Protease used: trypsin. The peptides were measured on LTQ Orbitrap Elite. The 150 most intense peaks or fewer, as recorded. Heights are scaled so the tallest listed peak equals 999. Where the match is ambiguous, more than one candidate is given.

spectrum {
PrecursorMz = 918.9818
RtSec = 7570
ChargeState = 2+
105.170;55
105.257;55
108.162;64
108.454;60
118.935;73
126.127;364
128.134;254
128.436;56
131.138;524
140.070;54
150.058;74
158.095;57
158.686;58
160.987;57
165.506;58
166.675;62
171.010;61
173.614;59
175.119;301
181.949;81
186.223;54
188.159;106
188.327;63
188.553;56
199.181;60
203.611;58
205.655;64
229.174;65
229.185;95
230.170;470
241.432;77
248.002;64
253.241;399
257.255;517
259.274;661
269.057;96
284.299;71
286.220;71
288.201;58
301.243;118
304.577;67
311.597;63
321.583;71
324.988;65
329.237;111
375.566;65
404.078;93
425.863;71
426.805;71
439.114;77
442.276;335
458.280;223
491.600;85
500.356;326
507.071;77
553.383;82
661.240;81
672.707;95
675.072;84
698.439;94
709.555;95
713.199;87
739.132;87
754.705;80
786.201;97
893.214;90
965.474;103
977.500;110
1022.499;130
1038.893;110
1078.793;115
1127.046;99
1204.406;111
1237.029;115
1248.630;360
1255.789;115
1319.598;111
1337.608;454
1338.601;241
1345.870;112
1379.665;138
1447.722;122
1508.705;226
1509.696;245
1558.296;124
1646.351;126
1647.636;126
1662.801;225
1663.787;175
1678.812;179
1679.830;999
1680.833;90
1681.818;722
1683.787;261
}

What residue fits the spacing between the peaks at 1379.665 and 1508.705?
Observed difference: 129.040. Matching residue: glutamate (E). Residue mass: 129.043.

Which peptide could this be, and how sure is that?
(+229.16)-VEMSTTSGAEDVIIR
Reliability: near certain

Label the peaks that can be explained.
y1 175.12 | y2 288.20 | y4 500.36 | y12 1248.63 | y13 1379.67 | y14 1508.71 | b1 329.24 | b2 458.28 | b7 965.47 | b8 1022.50 | b11 1337.61 | y1-NH3 158.10 | b11-H2O 1319.60 | a1 301.24 | whole tag 230.17 | reporter 126.13 | reporter 128.13 | reporter 131.14 | b11 iso1 1338.60 | y14 iso1 1509.70

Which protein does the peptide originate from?
Integrin beta (MGAL_10B081460, A0A8B6DS00), residues 381 to 395.

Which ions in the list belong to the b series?
b1, b2, b7, b8 and b11.

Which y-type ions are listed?
y1, y2, y4, y12, y13 and y14.